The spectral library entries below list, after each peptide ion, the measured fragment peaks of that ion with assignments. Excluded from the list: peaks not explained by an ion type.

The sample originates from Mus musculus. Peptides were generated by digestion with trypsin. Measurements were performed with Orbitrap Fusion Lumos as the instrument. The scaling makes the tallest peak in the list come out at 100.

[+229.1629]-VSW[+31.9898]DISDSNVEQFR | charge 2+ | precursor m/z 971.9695
158.092 7 y1-NH3
175.118 24 y1
202.082 5 internal-SN
230.170 100 tag ion
301.243 27 a1
305.160 11 y2-NH3
322.187 5 y2
329.238 15 b1
416.270 7 b2
421.135 13 internal-SW[+31.9898]D
450.245 17 y3
634.337 7 b3
678.352 6 y5
749.366 46 b4
862.447 8 b5
879.432 41 y7
949.481 7 b6
1064.507 23 b7
1194.574 14 y10
1510.640 9 y12-NH3
Chance of being right: 0.90

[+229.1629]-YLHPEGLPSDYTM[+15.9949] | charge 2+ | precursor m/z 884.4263
136.075 7 imm Y
157.097 5 internal-PS-CO
166.053 26 y1
185.092 14 internal-PS
203.103 6 y2-CH4SO
227.102 7 internal-PE
230.170 42 tag ion
235.118 4 internal-HP
249.090 6 y2-H2O
267.100 19 y2
282.108 11 internal-PSD-H2O
284.124 25 internal-PEG
300.118 38 internal-PSD
365.238 14 a1
393.233 44 b1
397.207 5 internal-PEGL
463.181 13 internal-PSDY
463.750 48 b6(2+)
478.322 14 a2
506.317 59 b2
520.292 12 b7(2+)
615.381 32 a3
643.376 100 b3
669.848 12 b10(2+)
841.474 7 a5
869.473 14 b5
926.495 27 b6
1011.581 28 a7
1039.575 18 b7
1338.688 8 b10
Chance of being right: 0.99

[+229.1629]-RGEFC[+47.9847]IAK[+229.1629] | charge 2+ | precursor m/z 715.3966
230.170 49 tag ion
376.275 45 y1
386.271 12 b1
430.285 5 y2-NH3
447.313 100 y2
544.339 7 a3
555.309 7 b3-NH3
560.396 37 y3
572.335 26 b3
691.408 12 a4
702.376 8 b4-NH3
706.387 4 parent-H2O(2+)
711.392 3 y4
719.403 19 b4
870.396 7 b5
955.487 5 a6
983.480 8 b6
1054.519 7 b7
Chance of being right: 0.90